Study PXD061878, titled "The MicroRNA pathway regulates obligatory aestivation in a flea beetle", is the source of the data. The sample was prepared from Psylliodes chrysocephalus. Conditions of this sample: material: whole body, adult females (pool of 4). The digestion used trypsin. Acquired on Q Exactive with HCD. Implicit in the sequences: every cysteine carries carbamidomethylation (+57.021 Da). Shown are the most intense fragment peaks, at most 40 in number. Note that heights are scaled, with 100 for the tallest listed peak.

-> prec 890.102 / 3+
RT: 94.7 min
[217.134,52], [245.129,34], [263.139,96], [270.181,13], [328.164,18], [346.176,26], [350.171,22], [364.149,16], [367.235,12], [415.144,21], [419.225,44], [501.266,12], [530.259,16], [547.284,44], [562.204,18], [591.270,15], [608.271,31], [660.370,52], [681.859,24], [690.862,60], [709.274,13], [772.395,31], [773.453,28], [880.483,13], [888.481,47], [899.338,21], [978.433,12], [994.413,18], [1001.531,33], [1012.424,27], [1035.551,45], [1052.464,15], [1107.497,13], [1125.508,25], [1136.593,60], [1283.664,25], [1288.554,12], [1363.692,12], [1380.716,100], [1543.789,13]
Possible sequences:
  ESTDFFGDLLYPFTFDILQSNAK (0.99)
Mods: none; Chemical formula: C125H178N26O39; Calculated monoisotopic mass: 2667.2744 Da; Share of listed intensity explained: 77%; Bond coverage: 12 of 22; Observed mass: 2667.284 Da; Stretches of unproven order: E1-D8, S20-K23
Annotated peaks: 419.225 y4, 547.284 y5, 660.370 y6, 773.453 y7, 888.481 y8, 1035.551 y9, 1136.593 y10, 1283.664 y11, 1380.716 y12, 690.862 y12++, 1543.789 y13, 772.395 y13++, 899.338 b8, 1012.424 b9, 1125.508 b10, 530.259 y5-NH3, 1363.692 y12-NH3, 681.859 y12-H2O++, 415.144 b4-H2O, 709.274 b6-H2O, 994.413 b9-H2O, 1107.497 b10-H2O, 217.134 PF-CO internal, 245.129 PF internal, 328.164 PFT-H2O internal, 346.176 PFT internal, 364.149 TDF internal, 608.271 PFTFD internal